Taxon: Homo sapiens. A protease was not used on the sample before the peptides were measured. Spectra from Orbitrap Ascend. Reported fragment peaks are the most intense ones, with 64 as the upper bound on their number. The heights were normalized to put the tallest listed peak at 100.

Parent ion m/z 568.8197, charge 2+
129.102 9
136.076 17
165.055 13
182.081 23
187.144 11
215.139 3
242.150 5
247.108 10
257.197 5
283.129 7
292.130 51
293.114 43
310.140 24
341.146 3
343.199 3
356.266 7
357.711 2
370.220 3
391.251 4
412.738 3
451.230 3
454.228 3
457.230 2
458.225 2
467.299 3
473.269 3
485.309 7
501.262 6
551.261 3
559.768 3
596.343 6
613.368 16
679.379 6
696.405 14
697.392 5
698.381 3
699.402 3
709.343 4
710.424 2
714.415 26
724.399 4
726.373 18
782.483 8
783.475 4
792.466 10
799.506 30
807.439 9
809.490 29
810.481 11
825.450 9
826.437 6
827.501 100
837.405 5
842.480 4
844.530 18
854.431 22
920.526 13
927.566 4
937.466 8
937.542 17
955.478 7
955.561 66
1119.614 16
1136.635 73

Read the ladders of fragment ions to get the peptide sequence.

Taking the precursor at m/z 568.8197 with its charge of 2+, we get a neutral mass of 1135.625 Da.

Take a proton (1.007) as the start and read the b series from the N-terminus:
b2 257.197: +256.190 = perhaps K + K
b3 356.266: +99.069 = V
b4 485.309: +129.043 = E
b5 613.368: +128.059 = Q
b6 714.415: +101.047 = T
b7 827.501: +113.086 = L/I
b8 955.561: +128.060 = Q
Last b -> MH+ - H2O (whole peptide): 163.06 = Y

That gives {256.190}VEQTLQY; these steps do not settle the rest. Each L may be isoleucine.

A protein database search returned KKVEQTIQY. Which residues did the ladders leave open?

256.190: KK, 256.190 by calculation
The peptide's calculated mass is 1135.624 Da.

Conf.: 99%
Interpreted peaks:
y1	182.081
y2	310.140
b2	257.197
b3	356.266
b4	485.309
b5	613.368
b6	714.415
b6²⁺	357.711
b7	827.501
b8	955.561
y2-H2O	292.130
y2-NH3	293.114
b4-H2O	467.299
b5-NH3	596.343
b6-H2O	696.405
b6-NH3	697.392
b7-H2O	809.490
b7-NH3	810.481
b8-H2O	937.542
a7	799.506
a8	927.566
precursor	1136.635
internal TI-CO	187.144
internal TI	215.139
internal IQ	242.150
internal QTI	343.199
internal VEQT	458.225
immonium Y	136.076